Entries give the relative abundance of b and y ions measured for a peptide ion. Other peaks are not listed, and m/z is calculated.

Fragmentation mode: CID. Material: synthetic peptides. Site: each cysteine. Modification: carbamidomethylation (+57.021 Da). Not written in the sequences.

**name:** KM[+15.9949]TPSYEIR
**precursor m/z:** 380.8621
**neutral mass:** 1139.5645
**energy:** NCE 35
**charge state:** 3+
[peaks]
x=138.572 y=1 <b2++>
x=144.605 y=1 <y2++>
x=175.119 y=12 <y1>
x=189.096 y=1 <b3++>
x=209.126 y=6 <y3++>
x=237.623 y=4 <b4++>
x=276.138 y=8 <b2>
x=281.139 y=36 <b5++>
x=288.203 y=46 <y2>
x=290.658 y=72 <y4++>
x=334.174 y=2 <y5++>
x=377.185 y=1 <b3>
x=417.246 y=100 <y3>
x=427.192 y=30 <b7++>
x=433.224 y=4 <y7++>
x=474.238 y=4 <b4>
x=483.734 y=6 <b8++>
x=561.270 y=42 <b5>
x=580.309 y=59 <y4>
x=667.341 y=3 <y5>
x=724.333 y=7 <b6>
x=853.376 y=1 <b7>
x=865.441 y=1 <y7>
//

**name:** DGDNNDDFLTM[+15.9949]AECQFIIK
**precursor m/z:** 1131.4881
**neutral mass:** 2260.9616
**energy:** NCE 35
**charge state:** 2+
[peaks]
x=373.281 y=7 <y3>
x=402.126 y=2 <b4>
x=516.168 y=4 <b5>
x=520.349 y=12 <y4>
x=578.280 y=1 <y9++>
x=628.804 y=1 <y10++>
x=631.195 y=10 <b6>
x=648.408 y=7 <y5>
x=685.346 y=1 <y11++>
x=746.222 y=10 <b7>
x=808.439 y=37 <y6>
x=816.394 y=1 <y13++>
x=893.291 y=13 <b8>
x=930.929 y=1 <y15++>
x=937.481 y=33 <y7>
x=1006.375 y=31 <b9>
x=1008.518 y=65 <y8>
x=1045.464 y=5 <y17++>
x=1073.975 y=9 <y18++>
x=1107.422 y=13 <b10>
x=1155.554 y=40 <y9>
x=1254.458 y=11 <b11>
x=1256.601 y=100 <y10>
x=1325.495 y=6 <b12>
x=1369.685 y=44 <y11>
x=1454.538 y=10 <b13>
x=1516.754 y=22 <y12>
x=1614.568 y=5 <b14>
x=1631.781 y=11 <y13>
x=1742.627 y=3 <b15>
x=1746.808 y=6 <y14>
x=1860.851 y=2 <y15>
x=1889.695 y=4 <b16>
x=1974.894 y=1 <y16>
//

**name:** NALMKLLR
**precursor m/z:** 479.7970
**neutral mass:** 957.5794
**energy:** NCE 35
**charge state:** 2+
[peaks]
x=175.119 y=8 <y1>
x=186.087 y=11 <b2>
x=265.195 y=2 <y4++>
x=288.203 y=10 <y2>
x=299.171 y=42 <b3>
x=330.715 y=4 <y5++>
x=336.199 y=1 <b6++>
x=387.257 y=64 <y6++>
x=401.287 y=30 <y3>
x=422.775 y=35 <y7++>
x=430.212 y=6 <b4>
x=529.382 y=52 <y4>
x=558.307 y=1 <b5>
x=660.423 y=100 <y5>
x=671.391 y=5 <b6>
x=773.507 y=43 <y6>
x=784.475 y=6 <b7>
x=844.544 y=1 <y7>
//

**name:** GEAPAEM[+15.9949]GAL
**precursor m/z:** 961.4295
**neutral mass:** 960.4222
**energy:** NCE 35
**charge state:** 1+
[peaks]
x=355.161 y=1 <b4>
x=407.196 y=3 <y4>
x=426.198 y=1 <b5>
x=536.238 y=3 <y5>
x=555.241 y=6 <b6>
x=607.276 y=1 <y6>
x=702.276 y=17 <b7>
x=704.328 y=100 <y7>
x=759.298 y=9 <b8>
x=775.365 y=36 <y8>
x=830.335 y=59 <b9>
//

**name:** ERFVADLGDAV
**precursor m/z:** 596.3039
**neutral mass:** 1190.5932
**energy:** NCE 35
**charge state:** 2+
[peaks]
x=189.123 y=6 <y2>
x=286.151 y=6 <b2>
x=304.150 y=2 <y3>
x=361.172 y=7 <y4>
x=416.222 y=3 <b7++>
x=433.219 y=3 <b3>
x=444.732 y=5 <b8++>
x=474.256 y=15 <y5>
x=502.246 y=40 <b9++>
x=531.783 y=1 <y10++>
x=532.288 y=16 <b4>
x=537.764 y=100 <b10++>
x=589.283 y=2 <y6>
x=603.325 y=15 <b5>
x=660.320 y=11 <y7>
x=718.352 y=20 <b6>
x=759.388 y=2 <y8>
x=831.436 y=36 <b7>
x=888.457 y=10 <b8>
x=906.457 y=4 <y9>
x=1003.484 y=31 <b9>
x=1062.558 y=1 <y10>
x=1074.521 y=15 <b10>
//

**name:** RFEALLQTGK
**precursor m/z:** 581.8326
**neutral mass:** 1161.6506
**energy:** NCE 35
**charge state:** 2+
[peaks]
x=204.134 y=16 <y2>
x=304.177 y=5 <b2>
x=305.182 y=43 <y3>
x=309.174 y=1 <b5++>
x=330.208 y=1 <y6++>
x=365.716 y=3 <b6++>
x=365.727 y=3 <y7++>
x=429.745 y=2 <b7++>
x=430.248 y=1 <y8++>
x=433.219 y=27 <b3>
x=433.241 y=27 <y4>
x=480.269 y=5 <b8++>
x=503.782 y=2 <y9++>
x=504.257 y=12 <b4>
x=508.780 y=3 <b9++>
x=546.325 y=21 <y5>
x=617.341 y=62 <b5>
x=659.409 y=7 <y6>
x=730.425 y=100 <b6>
x=730.446 y=100 <y7>
x=858.483 y=99 <b7>
x=859.488 y=44 <y8>
x=959.531 y=39 <b8>
x=1006.557 y=9 <y9>
x=1016.552 y=34 <b9>
//

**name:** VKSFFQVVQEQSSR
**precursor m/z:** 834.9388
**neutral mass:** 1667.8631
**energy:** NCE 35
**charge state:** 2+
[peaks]
x=262.151 y=4 <y2>
x=315.203 y=6 <b3>
x=349.183 y=16 <y3>
x=417.209 y=1 <y7++>
x=462.271 y=7 <b4>
x=468.271 y=1 <b8++>
x=477.242 y=42 <y4>
x=532.300 y=1 <b9++>
x=604.307 y=4 <y10++>
x=606.284 y=49 <y5>
x=609.340 y=23 <b5>
x=660.851 y=2 <b11++>
x=677.841 y=2 <y11++>
x=704.367 y=5 <b12++>
x=721.357 y=12 <y12++>
x=734.343 y=100 <y6>
x=737.398 y=28 <b6>
x=836.466 y=1 <b7>
x=932.480 y=93 <y8>
x=935.535 y=42 <b8>
x=1060.538 y=90 <y9>
x=1063.594 y=21 <b9>
x=1192.636 y=17 <b10>
x=1207.607 y=65 <y10>
x=1320.695 y=13 <b11>
x=1354.675 y=34 <y11>
x=1407.727 y=5 <b12>
x=1441.707 y=97 <y12>
x=1494.759 y=3 <b13>
x=1569.802 y=1 <y13>
//

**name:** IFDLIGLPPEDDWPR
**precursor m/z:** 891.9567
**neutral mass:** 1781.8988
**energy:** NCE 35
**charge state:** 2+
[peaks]
x=261.160 y=1 <b2>
x=272.172 y=1 <y2>
x=376.187 y=2 <b3>
x=458.251 y=1 <y3>
x=489.271 y=3 <b4>
x=506.230 y=1 <y8++>
x=562.772 y=1 <y9++>
x=573.278 y=1 <y4>
x=591.283 y=1 <y10++>
x=602.355 y=5 <b5>
x=647.825 y=1 <y11++>
x=659.376 y=10 <b6>
x=688.305 y=1 <y5>
x=704.367 y=1 <y12++>
x=772.460 y=51 <b7>
x=817.348 y=1 <y6>
x=835.415 y=1 <y14++>
x=869.513 y=1 <b8>
x=914.400 y=1 <y7>
x=966.566 y=1 <b9>
x=1011.453 y=100 <y8>
x=1095.609 y=1 <b10>
x=1124.537 y=4 <y9>
x=1181.559 y=18 <y10>
x=1210.635 y=1 <b11>
x=1294.643 y=2 <y11>
x=1325.662 y=1 <b12>
x=1407.727 y=1 <y12>
x=1511.742 y=1 <b13>
x=1522.754 y=1 <y13>
x=1608.794 y=1 <b14>
//

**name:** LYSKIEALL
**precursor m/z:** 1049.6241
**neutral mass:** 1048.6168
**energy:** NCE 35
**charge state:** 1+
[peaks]
x=364.187 y=1 <b3>
x=492.282 y=3 <b4>
x=605.366 y=9 <b5>
x=686.445 y=3 <y6>
x=734.408 y=11 <b6>
x=773.477 y=4 <y7>
x=805.445 y=31 <b7>
x=918.529 y=100 <b8>
x=936.540 y=2 <y8>
//

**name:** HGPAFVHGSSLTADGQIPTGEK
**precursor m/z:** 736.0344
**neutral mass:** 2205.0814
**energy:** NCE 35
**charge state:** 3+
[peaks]
x=266.142 y=1 <y5++>
x=276.155 y=1 <y2>
x=292.140 y=1 <b3>
x=333.177 y=4 <y3>
x=363.178 y=1 <b4>
x=373.690 y=9 <b7++>
x=402.201 y=4 <b8++>
x=434.225 y=2 <y4>
x=445.717 y=10 <b9++>
x=489.233 y=9 <b10++>
x=508.256 y=2 <y10++>
x=510.246 y=4 <b5>
x=531.277 y=85 <y5>
x=545.775 y=13 <b11++>
x=596.299 y=22 <b12++>
x=609.314 y=19 <b6>
x=615.322 y=3 <y12++>
x=631.817 y=18 <b13++>
x=644.361 y=14 <y6>
x=658.838 y=2 <y13++>
x=689.331 y=42 <b14++>
x=717.842 y=26 <b15++>
x=746.373 y=9 <b7>
x=772.420 y=12 <y7>
x=781.871 y=49 <b16++>
x=799.394 y=12 <y16++>
x=803.395 y=1 <b8>
x=829.441 y=55 <y8>
x=838.413 y=100 <b17++>
x=848.929 y=2 <y17++>
x=886.939 y=5 <b18++>
x=890.427 y=2 <b9>
x=922.463 y=1 <y18++>
x=937.463 y=5 <b19++>
x=944.468 y=44 <y9>
x=957.981 y=2 <y19++>
x=965.974 y=2 <b20++>
x=977.459 y=1 <b10>
x=1006.508 y=27 <y20++>
x=1015.505 y=42 <y10>
x=1030.495 y=13 <b21++>
x=1035.019 y=32 <y21++>
x=1090.543 y=4 <b11>
x=1116.553 y=32 <y11>
x=1191.591 y=2 <b12>
x=1229.637 y=6 <y12>
x=1262.628 y=1 <b13>
x=1316.669 y=3 <y13>
x=1377.655 y=1 <b14>
x=1403.701 y=3 <y14>
x=1434.676 y=1 <b15>
x=1460.723 y=5 <y15>
x=1562.735 y=1 <b16>
x=1597.782 y=1 <y16>
x=1675.819 y=1 <b17>
x=1696.850 y=1 <y17>
//